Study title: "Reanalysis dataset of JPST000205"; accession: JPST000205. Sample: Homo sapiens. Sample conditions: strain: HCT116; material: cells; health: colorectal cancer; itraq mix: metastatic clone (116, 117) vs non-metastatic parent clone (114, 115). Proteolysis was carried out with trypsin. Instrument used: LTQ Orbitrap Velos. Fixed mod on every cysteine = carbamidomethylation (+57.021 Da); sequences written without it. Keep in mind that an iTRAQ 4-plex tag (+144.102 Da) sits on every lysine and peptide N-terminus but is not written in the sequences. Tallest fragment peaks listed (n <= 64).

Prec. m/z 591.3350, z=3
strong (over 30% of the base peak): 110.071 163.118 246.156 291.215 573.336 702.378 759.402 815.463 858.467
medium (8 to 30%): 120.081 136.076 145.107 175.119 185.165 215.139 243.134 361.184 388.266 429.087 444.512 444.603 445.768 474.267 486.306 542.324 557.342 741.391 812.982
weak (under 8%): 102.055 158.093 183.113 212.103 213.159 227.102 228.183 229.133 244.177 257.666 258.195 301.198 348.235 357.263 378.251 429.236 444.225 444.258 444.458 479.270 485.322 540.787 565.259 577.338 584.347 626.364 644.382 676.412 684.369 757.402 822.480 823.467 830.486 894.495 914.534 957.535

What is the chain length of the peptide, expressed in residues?
It contains 15 residues.

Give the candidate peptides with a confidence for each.
* VIEASDVVLEVLDAR, confident, 99%

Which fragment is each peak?
  102.055 Imm-E
  145.107 cleaved tag
  158.093 y1-NH3
  175.119 y1
  185.165 internal VL-CO
  213.159 internal VL
  215.139 internal IE-CO
  229.133 y2-NH3
  243.134 internal IE
  244.177 b1
  246.156 y2
  357.263 b2
  361.184 y3
  474.267 y4
  486.306 b3
  557.342 b4
  573.336 y5
  626.364 b5-H2O
  684.369 y6-H2O
  702.378 y6
  741.391 b6-H2O
  759.402 b6
  815.463 y7
  830.486 a7
  858.467 b7
  914.534 y8
  957.535 b8

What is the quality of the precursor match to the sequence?
Error -1.0 ppm vs. calculated m/z 591.3356.

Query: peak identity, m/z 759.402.
At m/z 759.402 the ion is b6, which denotes the first 6 residues (VIEASD), charge 1+.

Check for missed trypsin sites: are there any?
No.

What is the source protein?
Guanine nucleotide-binding protein-like 3 (GNL3, Q9BVP2), residues 137 to 151.